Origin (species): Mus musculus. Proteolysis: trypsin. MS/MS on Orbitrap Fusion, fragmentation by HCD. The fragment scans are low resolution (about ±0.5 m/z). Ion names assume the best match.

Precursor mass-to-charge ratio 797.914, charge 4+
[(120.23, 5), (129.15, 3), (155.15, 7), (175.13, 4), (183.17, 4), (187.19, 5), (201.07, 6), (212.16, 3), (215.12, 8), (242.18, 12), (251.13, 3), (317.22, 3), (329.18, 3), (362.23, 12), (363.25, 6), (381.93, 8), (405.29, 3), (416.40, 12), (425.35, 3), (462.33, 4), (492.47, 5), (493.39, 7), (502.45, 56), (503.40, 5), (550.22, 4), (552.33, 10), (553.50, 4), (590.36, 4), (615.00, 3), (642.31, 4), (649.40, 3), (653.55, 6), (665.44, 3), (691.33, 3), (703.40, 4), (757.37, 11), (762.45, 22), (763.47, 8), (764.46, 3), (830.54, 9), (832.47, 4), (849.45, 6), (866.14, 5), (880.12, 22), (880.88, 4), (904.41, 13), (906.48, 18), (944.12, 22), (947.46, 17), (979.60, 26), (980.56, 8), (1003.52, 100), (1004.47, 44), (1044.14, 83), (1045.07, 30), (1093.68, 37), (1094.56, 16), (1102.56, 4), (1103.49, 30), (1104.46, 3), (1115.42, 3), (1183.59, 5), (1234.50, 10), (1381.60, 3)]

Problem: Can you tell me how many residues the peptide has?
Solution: Length: 28 residues.

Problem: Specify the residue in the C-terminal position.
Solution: Arginine, i.e. R.

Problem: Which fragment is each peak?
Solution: imm. F 120.23; y1 175.13; y3 405.29; y7^2 425.35; y9^2 502.45; y4 552.33; y4 isotope 553.50; b11^2 615.00; b6 642.31; y5 665.44; b7 757.37; y6 762.45; y6 isotope 763.47; b14^2 830.54; y7-17 832.47; y7 849.45; b15^2 or b24^3 880.12; b8 904.41; y8 906.48; b16^2 944.12; b17^2 979.60; y9 1003.52; y9 isotope 1004.47; b18^2 1044.14; b19^2 1093.68; y10 1102.56; b10 1115.42

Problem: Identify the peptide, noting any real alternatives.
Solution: KVNNADDFPNLFRQVQAEVPGSPIFVMR (0.99)

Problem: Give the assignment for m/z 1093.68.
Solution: The peak at m/z 1093.68 is b19^2: the first 19 residues (KVNNADDFPNLFRQVQAEV), charge 2+.

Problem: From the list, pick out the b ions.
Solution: b6, b7, b8, b10, b11, b14, b16, b17, b18 and b19.